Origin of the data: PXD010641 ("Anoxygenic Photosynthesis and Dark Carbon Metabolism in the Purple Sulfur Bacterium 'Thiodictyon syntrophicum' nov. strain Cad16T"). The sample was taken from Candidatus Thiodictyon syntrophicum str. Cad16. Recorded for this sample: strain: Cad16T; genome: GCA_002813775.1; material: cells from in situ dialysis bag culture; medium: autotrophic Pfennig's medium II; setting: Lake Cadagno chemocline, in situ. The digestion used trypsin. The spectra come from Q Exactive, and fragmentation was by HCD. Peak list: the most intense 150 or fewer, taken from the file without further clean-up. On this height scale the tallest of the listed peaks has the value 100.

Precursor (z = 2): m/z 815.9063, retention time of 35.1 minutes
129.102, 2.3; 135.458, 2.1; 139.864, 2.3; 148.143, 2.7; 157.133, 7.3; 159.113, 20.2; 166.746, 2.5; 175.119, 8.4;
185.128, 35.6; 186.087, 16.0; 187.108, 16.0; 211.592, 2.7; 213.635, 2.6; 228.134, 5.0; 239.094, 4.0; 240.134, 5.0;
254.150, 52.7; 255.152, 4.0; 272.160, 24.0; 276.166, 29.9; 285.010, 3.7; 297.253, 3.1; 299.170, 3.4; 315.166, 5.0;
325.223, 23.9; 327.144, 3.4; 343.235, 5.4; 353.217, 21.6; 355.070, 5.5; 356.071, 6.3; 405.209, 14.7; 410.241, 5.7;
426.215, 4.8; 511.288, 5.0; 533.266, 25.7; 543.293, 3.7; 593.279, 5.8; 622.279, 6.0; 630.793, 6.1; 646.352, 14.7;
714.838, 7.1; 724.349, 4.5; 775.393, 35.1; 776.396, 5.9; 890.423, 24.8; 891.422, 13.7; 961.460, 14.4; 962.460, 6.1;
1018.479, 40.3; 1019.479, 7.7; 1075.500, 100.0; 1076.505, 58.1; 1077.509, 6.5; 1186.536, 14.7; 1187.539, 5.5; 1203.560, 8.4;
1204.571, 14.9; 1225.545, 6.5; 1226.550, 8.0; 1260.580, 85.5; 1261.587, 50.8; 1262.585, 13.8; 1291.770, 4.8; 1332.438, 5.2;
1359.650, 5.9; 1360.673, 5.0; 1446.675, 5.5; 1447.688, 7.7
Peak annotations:
  175.119 y1 +R
  276.166 y2 +T
  405.209 y3 +E
  533.266 y4 +Q
  646.352 y5 +I
  775.393 y6 +E
  890.423 y7 +D
  961.460 y8 +A
  1018.479 y9 +G
  1075.500 y10 +G
  1203.560 y11 +Q
  1260.580 y12 +G
  630.793 y12(2+)
  1359.650 y13 +V
  1446.675 y14 +S
  185.128 b2 +IA
  272.160 b3 +S
  1186.536 y11-17
  593.279 y11-18(2+)
  622.279 y12-17(2+)
  714.838 y14-18(2+)
  254.150 b3-18
  353.217 b4-18
  410.241 b5-18
  157.133 a2
  159.113 int. SV-28
  186.087 int. GQ
  187.108 int. SV
  315.166 int. ASVG
  255.152 b3-18 iso1
  776.396 y6 iso1
  891.422 y7 iso1
  962.460 y8 iso1
  1019.479 y9 iso1
  1076.505 y10 iso1
  1077.509 y10 iso2
  1187.539 y11-17 iso1
  1261.587 y12 iso1
  1262.585 y12 iso2
  1447.688 y14 iso1
Top candidate: IASVGQGGADEIQETR
P(correct): 0.99
Modified residues: none | Mass error: +1.4 ppm | Explained intensity: 85% | Backbone bonds with an ion: 14 of 15 | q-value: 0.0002 | Order taken from the database: I1-A2